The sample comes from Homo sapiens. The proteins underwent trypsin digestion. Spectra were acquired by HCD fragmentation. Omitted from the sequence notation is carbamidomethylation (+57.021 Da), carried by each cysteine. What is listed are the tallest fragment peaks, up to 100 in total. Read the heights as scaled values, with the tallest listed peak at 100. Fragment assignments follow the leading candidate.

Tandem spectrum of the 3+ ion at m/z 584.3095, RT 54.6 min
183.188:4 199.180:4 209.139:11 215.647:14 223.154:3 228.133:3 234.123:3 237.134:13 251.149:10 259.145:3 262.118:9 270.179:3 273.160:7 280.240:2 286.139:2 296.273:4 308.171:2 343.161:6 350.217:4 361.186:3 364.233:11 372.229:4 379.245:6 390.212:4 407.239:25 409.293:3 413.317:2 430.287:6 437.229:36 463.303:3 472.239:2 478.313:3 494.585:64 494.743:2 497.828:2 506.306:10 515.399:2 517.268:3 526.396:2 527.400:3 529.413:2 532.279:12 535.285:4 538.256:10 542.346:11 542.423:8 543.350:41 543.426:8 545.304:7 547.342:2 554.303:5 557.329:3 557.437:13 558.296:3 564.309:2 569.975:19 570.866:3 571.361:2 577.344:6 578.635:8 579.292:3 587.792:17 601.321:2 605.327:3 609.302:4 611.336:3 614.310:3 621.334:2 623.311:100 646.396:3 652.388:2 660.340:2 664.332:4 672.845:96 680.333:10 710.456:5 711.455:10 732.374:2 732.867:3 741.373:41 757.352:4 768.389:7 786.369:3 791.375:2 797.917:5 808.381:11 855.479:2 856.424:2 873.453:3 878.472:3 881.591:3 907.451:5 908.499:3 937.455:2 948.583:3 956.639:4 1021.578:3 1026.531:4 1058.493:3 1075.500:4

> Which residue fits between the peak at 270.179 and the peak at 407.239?
Difference 137.060, in line with histidine (H) (residue mass 137.059).

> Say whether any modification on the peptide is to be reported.
Yes, the peptide has carbamylation on the N-terminus.

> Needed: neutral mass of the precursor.
1749.907 Da, where the mass equals 3 times (m/z − 1.00728).

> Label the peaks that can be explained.
y(3) (430.29); y(3)^2+ (215.65); y(4)^2+ (273.16); y(5) (660.34); y(7) (873.45); y(7)^2+ (437.23); y(8)^2+ (494.74); y(9) (1075.50); y(9)^2+ (538.26); y(10)^2+ (587.79); y(11)^2+ (623.31); y(12)^2+ (672.85); y(13)^2+ (741.37); y(13)^3+ (494.59); y(14)^2+ (797.92); y(14)^3+ (532.28); b(2) (270.18); b(3) (407.24); b(4) (506.31); b(5) (577.34); b(8) (878.47); y(6)-NH3 (757.35); y(7)-NH3 (856.42); y(11)-H2O^2+ (614.31); y(12)-NH3^2+ (664.33); y(13)-H2O^2+ (732.37); y(13)-NH3^2+ (732.87); a(3) (379.25); a(4) (478.31); precursor-NH3^3+ (578.64); internal HV-CO (209.14); internal LH-CO (223.15); internal HV (237.13); internal LH (251.15); internal HVA (308.17); internal LHV (350.22)

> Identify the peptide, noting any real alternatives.
[Carbamyl]-LLHVAVSDVNDDVRR - 99%